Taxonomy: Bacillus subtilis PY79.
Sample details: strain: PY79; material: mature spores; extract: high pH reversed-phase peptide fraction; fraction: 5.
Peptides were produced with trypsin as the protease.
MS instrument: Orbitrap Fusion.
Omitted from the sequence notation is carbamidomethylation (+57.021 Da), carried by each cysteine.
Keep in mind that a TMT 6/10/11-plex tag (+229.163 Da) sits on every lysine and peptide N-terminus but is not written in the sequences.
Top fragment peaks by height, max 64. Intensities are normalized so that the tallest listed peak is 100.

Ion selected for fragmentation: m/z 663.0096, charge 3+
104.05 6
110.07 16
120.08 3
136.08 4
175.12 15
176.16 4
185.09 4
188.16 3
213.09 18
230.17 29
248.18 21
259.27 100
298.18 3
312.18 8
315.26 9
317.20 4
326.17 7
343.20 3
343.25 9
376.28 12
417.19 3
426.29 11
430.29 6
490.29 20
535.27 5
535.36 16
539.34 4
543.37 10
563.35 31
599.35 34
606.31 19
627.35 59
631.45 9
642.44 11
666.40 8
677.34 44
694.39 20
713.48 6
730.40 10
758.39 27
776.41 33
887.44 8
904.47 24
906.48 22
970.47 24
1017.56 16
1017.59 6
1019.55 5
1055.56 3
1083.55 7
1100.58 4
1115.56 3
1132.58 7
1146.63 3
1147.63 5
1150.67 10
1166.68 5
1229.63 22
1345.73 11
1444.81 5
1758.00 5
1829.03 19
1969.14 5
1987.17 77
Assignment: IM[Oxidation]HMPDLQVAATCVR
Assignment confidence: secure, 99%
Modifications: oxidation on M2
Molecular formula: C81[13C]4H144N23[15N]O24S3
Matched intensity: 57%
Bond coverage: 12 of 14
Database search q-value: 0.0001
Source protein: Aspartate-semialdehyde dehydrogenase (asd, Q04797)
Assigned peaks:
m/z 104.05: Imm-M
m/z 110.07: Imm-H
m/z 175.12: y1
m/z 185.09: internal PD-28
m/z 213.09: internal PD
m/z 230.17: cleaved tag
m/z 315.26: a1
m/z 326.17: internal PDL
m/z 343.20: internal VAAT
m/z 343.25: b1
m/z 417.19: y3-17
m/z 426.29: b2-64
m/z 490.29: b2
m/z 535.27: y4
m/z 563.35: b3-64
m/z 599.35: a3
m/z 606.31: y5
m/z 627.35: b3
m/z 677.34: y6
m/z 694.39: b4-64
m/z 730.40: a4
m/z 758.39: b4
m/z 776.41: y7
m/z 887.44: y8-17
m/z 904.47: y8
m/z 970.47: b6
m/z 1017.56: y9
m/z 1019.55: b7-64
m/z 1055.56: a7
m/z 1083.55: b7
m/z 1115.56: y10-17
m/z 1132.58: y10
m/z 1229.63: y11